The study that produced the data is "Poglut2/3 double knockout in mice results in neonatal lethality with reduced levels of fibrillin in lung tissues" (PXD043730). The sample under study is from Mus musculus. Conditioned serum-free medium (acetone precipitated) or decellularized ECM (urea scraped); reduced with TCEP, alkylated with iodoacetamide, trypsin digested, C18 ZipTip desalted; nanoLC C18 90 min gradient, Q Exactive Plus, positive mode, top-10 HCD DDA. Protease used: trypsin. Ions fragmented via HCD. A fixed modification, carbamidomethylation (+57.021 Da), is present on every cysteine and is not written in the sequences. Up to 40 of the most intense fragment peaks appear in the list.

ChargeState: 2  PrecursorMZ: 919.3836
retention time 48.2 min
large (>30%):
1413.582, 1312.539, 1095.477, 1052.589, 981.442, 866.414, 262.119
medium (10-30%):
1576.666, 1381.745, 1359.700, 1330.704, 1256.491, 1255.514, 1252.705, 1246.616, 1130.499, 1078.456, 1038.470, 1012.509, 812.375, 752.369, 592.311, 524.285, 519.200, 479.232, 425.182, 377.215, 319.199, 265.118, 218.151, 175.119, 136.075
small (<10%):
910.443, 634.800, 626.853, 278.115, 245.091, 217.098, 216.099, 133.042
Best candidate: FNYTGCGGN(deam)NNNFTTR (confidence 0.95)
Modified residues: deamidation on N9
Molecular formula: C76H108N24O28S
Calculated mass: 1836.7486 Da
Precursor error: +2.2 ppm
Bond coverage: 12 of 15
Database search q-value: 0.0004
Organism: Mus musculus
Assignments:
- 133.042: immonium C(cam)
- 136.075: immonium Y
- 175.119: y1
- 245.091: b2-17
- 262.119: b2
- 265.118: YT internal
- 278.115: NY internal
- 377.215: y3
- 425.182: b3
- 524.285: y4
- 752.369: y6
- 866.414: y7
- 981.442: y8
- 1038.470: y9
- 1078.456: y10-17
- 1095.477: y10
- 1255.514: y11
- 1312.539: y12
- 1413.582: y13